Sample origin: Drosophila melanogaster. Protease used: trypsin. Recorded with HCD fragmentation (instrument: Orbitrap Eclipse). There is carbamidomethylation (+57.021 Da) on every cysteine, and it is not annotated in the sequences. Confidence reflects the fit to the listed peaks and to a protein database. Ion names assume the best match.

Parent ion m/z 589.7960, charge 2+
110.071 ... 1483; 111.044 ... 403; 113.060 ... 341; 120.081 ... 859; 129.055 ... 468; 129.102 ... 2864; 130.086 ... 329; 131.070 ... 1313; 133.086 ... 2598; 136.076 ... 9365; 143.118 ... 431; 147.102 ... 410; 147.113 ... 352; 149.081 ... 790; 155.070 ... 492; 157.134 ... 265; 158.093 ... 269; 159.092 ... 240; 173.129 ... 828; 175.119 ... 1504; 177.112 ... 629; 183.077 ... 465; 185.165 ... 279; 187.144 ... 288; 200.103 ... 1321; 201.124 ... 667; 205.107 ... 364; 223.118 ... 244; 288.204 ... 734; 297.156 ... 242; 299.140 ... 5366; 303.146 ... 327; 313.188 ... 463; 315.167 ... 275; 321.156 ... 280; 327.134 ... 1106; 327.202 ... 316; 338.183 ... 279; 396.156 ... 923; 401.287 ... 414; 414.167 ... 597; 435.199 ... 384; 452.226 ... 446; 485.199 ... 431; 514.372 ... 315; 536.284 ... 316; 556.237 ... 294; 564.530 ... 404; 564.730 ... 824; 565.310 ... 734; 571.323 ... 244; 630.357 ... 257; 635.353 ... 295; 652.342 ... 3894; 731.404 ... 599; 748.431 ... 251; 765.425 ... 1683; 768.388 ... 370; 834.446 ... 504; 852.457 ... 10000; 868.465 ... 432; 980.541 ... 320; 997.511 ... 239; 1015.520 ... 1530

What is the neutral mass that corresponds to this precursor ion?
1177.577 Da, the result of (m/z minus 1.00728) times 2.

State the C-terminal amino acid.
That is arginine (R).

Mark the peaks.
136.08 -> immonium Y, 158.09 -> y1-NH3, 173.13 -> int SI-CO, 175.12 -> y1, 201.12 -> int SI, 297.16 -> int SIN-H2O, 299.14 -> a2, 315.17 -> int SIN, 321.16 -> y2-NH3, 327.13 -> b2, 338.18 -> y2, 396.16 -> b3-H2O, 414.17 -> b3, 435.20 -> y3-NH3, 452.23 -> y3, 565.31 -> y4, 652.34 -> y5, 765.43 -> y6, 834.45 -> y7-H2O, 852.46 -> y7, 997.51 -> y8-H2O, 1015.52 -> y8

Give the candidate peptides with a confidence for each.
YYSISINYR
Confidence: confident

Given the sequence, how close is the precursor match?
The error is +0.6 ppm, given a calculated m/z of 589.7957.